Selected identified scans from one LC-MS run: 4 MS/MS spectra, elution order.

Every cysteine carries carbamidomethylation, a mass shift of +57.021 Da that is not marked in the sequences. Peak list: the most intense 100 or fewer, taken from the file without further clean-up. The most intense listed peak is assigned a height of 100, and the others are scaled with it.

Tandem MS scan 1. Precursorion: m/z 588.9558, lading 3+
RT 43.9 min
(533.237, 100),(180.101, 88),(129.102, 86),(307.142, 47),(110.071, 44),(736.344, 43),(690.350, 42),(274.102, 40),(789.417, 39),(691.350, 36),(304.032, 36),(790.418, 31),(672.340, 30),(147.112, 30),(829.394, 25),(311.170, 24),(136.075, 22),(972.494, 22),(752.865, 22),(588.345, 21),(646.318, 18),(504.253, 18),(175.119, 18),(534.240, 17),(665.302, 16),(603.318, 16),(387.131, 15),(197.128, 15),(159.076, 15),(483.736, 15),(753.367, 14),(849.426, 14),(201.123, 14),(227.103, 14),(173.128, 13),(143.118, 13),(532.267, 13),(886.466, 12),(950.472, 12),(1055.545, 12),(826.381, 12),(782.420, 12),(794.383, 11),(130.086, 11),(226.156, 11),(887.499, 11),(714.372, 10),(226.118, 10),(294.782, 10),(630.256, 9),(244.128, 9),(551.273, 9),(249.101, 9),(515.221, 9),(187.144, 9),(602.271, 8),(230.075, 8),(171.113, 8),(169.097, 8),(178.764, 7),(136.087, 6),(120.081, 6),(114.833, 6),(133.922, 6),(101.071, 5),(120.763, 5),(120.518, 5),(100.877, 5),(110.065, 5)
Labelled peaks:
533.237 → y4
129.102 → y1-H2O
307.142 → y2
147.112 → y1
752.865 → y13^2
646.318 → y5
534.240 → y4 iso1
387.131 → int. PEC
197.128 → b2-CH4SO
753.367 → y13^2 iso1
826.381 → y14^2
794.383 → y14-CH4SO^2
130.086 → y1-NH3
887.499 → y7
515.221 → y4-H2O
Suggested sequence: IM[Oxidation]GSDDKDKLLPECK (confidence 99%)
Precursor error: +1.2 ppm
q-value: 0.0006

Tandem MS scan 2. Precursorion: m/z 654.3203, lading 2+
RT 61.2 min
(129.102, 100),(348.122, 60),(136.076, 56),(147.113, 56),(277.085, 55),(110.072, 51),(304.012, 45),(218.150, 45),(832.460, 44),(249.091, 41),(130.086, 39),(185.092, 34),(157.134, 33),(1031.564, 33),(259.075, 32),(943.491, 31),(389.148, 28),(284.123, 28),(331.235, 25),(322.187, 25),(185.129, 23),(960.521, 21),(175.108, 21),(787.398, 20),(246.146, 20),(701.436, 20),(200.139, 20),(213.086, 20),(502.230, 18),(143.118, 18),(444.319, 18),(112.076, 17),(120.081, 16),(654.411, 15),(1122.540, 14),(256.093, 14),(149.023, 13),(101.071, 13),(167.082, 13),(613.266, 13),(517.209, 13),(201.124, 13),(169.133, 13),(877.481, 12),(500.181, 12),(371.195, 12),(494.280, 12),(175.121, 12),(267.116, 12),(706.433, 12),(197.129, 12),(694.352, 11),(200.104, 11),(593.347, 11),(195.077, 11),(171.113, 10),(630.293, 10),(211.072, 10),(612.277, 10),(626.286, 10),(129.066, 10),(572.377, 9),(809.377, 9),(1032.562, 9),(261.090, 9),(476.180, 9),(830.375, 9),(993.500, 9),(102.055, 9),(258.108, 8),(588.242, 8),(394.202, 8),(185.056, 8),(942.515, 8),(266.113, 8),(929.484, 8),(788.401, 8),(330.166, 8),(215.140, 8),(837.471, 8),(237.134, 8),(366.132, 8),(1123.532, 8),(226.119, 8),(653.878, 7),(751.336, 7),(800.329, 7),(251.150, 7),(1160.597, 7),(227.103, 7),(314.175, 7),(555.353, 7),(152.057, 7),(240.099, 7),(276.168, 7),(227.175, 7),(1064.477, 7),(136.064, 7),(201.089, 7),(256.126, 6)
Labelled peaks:
129.102 → y1-H2O
348.122 → b3
147.113 → y1
277.085 → b2
218.150 → y2
832.460 → y7
249.091 → a2
130.086 → y1-NH3
1031.564 → y9
259.075 → b2-H2O
943.491 → y8-NH3
389.148 → int. QME
284.123 → b3-CH4SO
331.235 → y3
960.521 → y8
200.139 → y2-H2O
213.086 → b2-CH4SO
502.230 → int. MEQI
444.319 → y4
101.071 → imm Q
517.209 → int. QMEQ
201.124 → y2-NH3
371.195 → int. EQI
572.377 → y5
1032.562 → y9 iso1
476.180 → b4
102.055 → imm E
942.515 → y8-H2O
800.329 → b7-CH4SO
1160.597 → y10
555.353 → y5-NH3
Suggested sequence: M[Oxidation]EAQMEQIIAK (confidence 99%)
Precursor error: -0.0 ppm
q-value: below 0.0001

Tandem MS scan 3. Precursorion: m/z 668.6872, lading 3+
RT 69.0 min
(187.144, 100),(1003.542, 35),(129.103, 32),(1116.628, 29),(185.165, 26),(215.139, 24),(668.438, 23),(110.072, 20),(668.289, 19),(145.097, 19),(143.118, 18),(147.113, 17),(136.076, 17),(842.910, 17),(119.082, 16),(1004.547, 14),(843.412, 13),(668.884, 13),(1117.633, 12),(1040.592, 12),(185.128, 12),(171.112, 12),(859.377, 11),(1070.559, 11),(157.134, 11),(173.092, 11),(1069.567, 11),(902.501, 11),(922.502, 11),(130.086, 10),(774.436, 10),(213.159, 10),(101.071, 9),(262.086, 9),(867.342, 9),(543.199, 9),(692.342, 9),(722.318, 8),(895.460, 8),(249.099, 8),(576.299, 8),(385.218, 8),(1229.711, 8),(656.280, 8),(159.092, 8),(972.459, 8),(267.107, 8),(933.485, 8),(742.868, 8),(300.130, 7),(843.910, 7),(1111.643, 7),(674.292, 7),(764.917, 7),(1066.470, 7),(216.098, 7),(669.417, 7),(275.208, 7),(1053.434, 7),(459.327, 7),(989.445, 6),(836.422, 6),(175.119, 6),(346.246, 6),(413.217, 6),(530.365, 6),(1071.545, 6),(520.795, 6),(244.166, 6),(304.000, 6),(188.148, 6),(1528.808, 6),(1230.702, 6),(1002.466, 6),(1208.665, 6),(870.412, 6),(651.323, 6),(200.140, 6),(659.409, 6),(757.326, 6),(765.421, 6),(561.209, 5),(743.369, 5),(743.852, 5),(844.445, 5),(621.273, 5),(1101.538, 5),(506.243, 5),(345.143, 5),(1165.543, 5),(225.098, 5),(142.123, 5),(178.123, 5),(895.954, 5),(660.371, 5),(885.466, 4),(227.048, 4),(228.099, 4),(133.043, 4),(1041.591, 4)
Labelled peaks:
187.144 → a2
1003.542 → y9
129.103 → y1-H2O
1116.628 → y10
215.139 → b2
147.113 → y1
1004.547 → y9 iso1
1117.633 → y10 iso1
902.501 → y8
130.086 → y1-NH3
774.436 → y7
101.071 → imm Q
895.460 → y18^2
1229.711 → y11
764.917 → y16^2
275.208 → y2
459.327 → y4
836.422 → y17-NH3^2
346.246 → y3
530.365 → y5
188.148 → a2 iso1
870.412 → b10-H2O
659.409 → y6
757.326 → b9-H2O
765.421 → y16^2 iso1
345.143 → int. TQD
895.954 → y18^2 iso1
885.466 → y8-NH3
133.043 → imm C(cam)
Suggested sequence: TITCGGGGAILTQDEALAKK (confidence 99%)
Precursor error: +2.0 ppm
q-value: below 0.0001

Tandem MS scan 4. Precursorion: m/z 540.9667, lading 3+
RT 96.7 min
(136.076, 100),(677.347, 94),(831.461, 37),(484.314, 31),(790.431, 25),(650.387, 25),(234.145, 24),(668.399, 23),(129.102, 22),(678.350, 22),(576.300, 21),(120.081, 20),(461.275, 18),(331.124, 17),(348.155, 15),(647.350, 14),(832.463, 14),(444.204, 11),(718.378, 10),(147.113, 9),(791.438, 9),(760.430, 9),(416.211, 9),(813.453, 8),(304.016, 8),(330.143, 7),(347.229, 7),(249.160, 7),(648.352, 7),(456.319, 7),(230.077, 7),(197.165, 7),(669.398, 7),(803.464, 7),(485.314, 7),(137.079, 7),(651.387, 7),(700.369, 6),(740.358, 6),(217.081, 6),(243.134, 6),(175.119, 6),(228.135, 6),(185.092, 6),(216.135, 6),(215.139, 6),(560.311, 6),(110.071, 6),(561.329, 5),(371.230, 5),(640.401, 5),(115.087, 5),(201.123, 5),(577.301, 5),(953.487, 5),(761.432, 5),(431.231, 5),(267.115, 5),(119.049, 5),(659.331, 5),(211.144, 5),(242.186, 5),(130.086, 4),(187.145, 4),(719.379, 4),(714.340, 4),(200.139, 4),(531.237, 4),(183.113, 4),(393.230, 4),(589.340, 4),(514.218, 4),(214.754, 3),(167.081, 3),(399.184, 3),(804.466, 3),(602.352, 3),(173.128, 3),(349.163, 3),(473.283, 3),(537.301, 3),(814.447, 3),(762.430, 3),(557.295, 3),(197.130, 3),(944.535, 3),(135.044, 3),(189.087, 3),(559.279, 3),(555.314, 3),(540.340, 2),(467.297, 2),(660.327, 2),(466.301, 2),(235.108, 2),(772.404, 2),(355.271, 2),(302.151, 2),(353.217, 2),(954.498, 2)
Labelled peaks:
136.076 → imm Y
677.347 → y6
831.461 → b7
484.314 → b4
790.431 → y7
650.387 → b6-H2O
234.145 → y2
668.399 → b6
129.102 → y1-H2O
678.350 → y6 iso1
576.300 → y5
461.275 → y4
331.124 → int. TDN
348.155 → int. PSY
832.463 → b7 iso1
147.113 → y1
791.438 → y7 iso1
813.453 → b7-H2O
330.143 → int. PSY-H2O
347.229 → y3
456.319 → a4
230.077 → int. DN
669.398 → b6 iso1
803.464 → a7
485.314 → b4 iso1
137.079 → imm Y iso1
651.387 → b6-H2O iso1
217.081 → int. TD
243.134 → int. LE
228.135 → int. NL
185.092 → int. PS
216.135 → y2-H2O
215.139 → int. IT
371.230 → b3
640.401 → a6
201.123 → int. LS
577.301 → y5 iso1
953.487 → y8
659.331 → y6-H2O
211.144 → int. IP
242.186 → b2
130.086 → y1-NH3
187.145 → int. IT-CO
200.139 → int. NL-CO
183.113 → int. LS-H2O
167.081 → int. PS-H2O
804.466 → a7 iso1
173.128 → int. LS-CO
197.130 → int. IT-H2O
189.087 → int. TD-CO
466.301 → b4-H2O
353.217 → b3-H2O
954.498 → y8 iso1
Suggested sequence: KLEIPSYITDNLSK (confidence 99%)
Precursor error: +0.8 ppm
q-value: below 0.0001
Probable second peptide in the scan: AASDSVQSLLSSAQVR [z=3] - y1 175.119, y4 473.283, b6 531.237, y6 647.350, y7 760.430

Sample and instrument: Sampled organism(s): Helicobacter cinaedi CCUG 18818 = ATCC BAA-847. Recorded for this sample: strain: ATCC BAA-847. Proteins were digested with trypsin. Which instrument? Q Exactive HF.